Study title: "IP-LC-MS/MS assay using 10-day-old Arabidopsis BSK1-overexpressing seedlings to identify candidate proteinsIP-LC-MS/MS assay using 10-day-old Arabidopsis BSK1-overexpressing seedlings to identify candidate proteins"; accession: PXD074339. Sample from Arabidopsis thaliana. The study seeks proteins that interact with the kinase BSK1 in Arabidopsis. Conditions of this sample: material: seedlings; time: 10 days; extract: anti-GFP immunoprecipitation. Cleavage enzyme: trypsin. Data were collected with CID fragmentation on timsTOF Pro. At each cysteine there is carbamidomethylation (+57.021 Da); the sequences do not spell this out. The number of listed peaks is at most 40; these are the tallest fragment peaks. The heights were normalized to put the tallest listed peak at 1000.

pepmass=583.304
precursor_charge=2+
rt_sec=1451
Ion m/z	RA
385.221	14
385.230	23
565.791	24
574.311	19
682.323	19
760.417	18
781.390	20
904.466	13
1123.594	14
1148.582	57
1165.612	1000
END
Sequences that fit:
#1 RLDVFEGSSR, 90%
Elemental formula: C49H80N16O17 | Monoisotopic mass: 1164.5887 Da | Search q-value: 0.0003 | Observed mass: 1164.593 Da | Stretches of unproven order: R1-D3, F5-S8, S9-R10
Fragment ions:
385.221,b3
682.323,y6
781.390,y7
904.466,b8